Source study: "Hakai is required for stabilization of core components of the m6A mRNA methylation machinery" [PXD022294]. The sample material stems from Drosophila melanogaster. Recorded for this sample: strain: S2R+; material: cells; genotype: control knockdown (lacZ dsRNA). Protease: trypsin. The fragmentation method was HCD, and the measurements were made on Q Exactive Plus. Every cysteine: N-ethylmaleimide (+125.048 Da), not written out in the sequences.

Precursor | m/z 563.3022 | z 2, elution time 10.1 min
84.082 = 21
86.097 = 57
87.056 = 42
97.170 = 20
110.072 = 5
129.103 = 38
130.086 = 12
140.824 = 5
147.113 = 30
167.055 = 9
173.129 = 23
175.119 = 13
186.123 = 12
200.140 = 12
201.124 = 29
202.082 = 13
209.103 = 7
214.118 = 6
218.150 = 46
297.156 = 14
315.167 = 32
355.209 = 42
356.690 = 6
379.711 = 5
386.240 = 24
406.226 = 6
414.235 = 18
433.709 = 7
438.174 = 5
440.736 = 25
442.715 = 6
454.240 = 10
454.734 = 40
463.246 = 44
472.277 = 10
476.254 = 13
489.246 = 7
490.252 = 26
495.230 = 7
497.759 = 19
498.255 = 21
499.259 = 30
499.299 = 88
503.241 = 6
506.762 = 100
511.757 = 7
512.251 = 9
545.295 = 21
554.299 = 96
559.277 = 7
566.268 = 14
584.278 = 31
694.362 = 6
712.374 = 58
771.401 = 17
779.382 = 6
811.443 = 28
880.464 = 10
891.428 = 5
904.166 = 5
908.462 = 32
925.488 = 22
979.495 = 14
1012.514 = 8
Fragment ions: 147.113 (y1 +K); 218.150 (y2 +A); 355.209 (y3 +H); 584.278 (y5 +ND); 712.374 (y6 +K); 356.690 (y6^2); 811.443 (y7 +V); 406.226 (y7^2); 925.488 (y8 +N); 463.246 (y8^2); 1012.514 (y9 +S); 506.762 (y9^2); 201.124 (b2 +LS); 315.167 (b3 +N); 414.235 (b4 +V); 771.401 (b7 +KND); 908.462 (b8 +H); 454.734 (b8^2); 979.495 (b9 +A); 490.252 (b9^2); 129.103 (y1-18); 130.086 (y1-17); 200.140 (y2-18); 566.268 (y5-18); 694.362 (y6-18); 454.240 (y8-18^2); 497.759 (y9-18^2); 498.255 (y9-17^2); 297.156 (b3-18); 891.428 (b8-17); 173.129 (a2); 386.240 (a4); 880.464 (a8); 554.299 (precursor-18^2); 186.123 (int NV-28); 202.082 (int SN); 209.103 (int HA); 214.118 (int NV); 438.174 (int NDHA); 495.230 (int KNDH); 84.082 (imm. K-17); 86.097 (imm. L/I); 87.056 (imm. N); 110.072 (imm. H)
ID: LSNVKNDHAK - 0.99
Explained intensity: 79%
Observed mass: 1124.590 Da